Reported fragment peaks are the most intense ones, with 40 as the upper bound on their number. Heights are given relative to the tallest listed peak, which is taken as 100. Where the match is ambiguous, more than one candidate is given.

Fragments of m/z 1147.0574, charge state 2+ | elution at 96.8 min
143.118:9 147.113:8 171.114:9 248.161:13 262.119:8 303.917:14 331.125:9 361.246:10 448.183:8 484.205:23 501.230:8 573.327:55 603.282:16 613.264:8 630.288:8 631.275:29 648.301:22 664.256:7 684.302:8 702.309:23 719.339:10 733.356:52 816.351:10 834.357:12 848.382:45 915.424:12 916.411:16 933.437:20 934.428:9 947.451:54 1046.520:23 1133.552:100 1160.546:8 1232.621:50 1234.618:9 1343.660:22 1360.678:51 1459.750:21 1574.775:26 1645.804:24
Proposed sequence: GLTDNFADVQVSVVDC(cam)PDLTK
ID confidence: confident, 99%
Runners-up: none
Mods: carbamidomethylation on C16; Molecular formula: C98H157N25O36S; Explained intensity: 91%; Bond coverage: 16 of 20; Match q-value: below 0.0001; Protein match: Ester hydrolase C11orf54 homolog (Q91V76); Location: 23-43; Organism: Mus musculus; Precursor neutral mass: 2292.100 Da
Peak labels:
147.11 y1+
248.16 y2+
361.25 y3+
573.33 y5+
733.36 y6+
848.38 y7+
947.45 y8+
1046.52 y9+
1133.55 y10+
1232.62 y11+
1360.68 y12+
1459.75 y13+
1574.78 y14+
1645.80 y15+
171.11 b2+
501.23 b5+
648.30 b6+
719.34 b7+
834.36 b8+
933.44 b9+
1343.66 y12-NH3+
484.21 b5-NH3+
630.29 b6-H2O+
631.28 b6-NH3+
702.31 b7-NH3+
816.35 b8-H2O+
915.42 b9-H2O+
916.41 b9-NH3+
143.12 a2+
262.12 internal NF
331.13 internal TDN
448.18 internal DNFA

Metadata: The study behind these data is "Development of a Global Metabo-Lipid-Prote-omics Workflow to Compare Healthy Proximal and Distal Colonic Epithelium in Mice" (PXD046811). Taxonomy: Mus musculus. Sample conditions: genotype: wild type; health: healthy. Peptides were generated by digestion with trypsin. Spectra from Q Exactive HF-X, fragmentation method HCD.